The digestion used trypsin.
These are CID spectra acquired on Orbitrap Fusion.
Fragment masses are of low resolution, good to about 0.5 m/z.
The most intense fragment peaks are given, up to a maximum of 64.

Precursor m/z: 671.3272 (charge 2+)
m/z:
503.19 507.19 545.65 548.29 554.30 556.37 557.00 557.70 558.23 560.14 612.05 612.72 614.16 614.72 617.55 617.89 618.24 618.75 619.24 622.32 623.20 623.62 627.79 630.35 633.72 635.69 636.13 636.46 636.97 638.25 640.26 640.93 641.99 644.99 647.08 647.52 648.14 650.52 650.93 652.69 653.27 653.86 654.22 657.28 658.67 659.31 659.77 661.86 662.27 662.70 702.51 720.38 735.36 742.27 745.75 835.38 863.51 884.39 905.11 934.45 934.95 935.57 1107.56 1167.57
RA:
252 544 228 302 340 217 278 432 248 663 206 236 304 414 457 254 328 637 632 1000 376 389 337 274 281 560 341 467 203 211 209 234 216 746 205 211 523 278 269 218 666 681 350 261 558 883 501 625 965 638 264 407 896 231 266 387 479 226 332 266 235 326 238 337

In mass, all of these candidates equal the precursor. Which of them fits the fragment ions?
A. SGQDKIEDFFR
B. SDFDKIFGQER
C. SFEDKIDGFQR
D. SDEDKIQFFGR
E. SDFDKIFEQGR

It's C: SFEDKIDGFQR.

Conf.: 99%
Labelled peaks:
y4+: 507.19
y9++: 554.30
y5+: 622.32
y5+ isotope: 623.20
y10++: 627.79
prec-H2O++: 662.27
b6+: 720.38
y6+: 735.36
b7+: 835.38
y7+: 863.51
y9+: 1107.56
b10+: 1167.57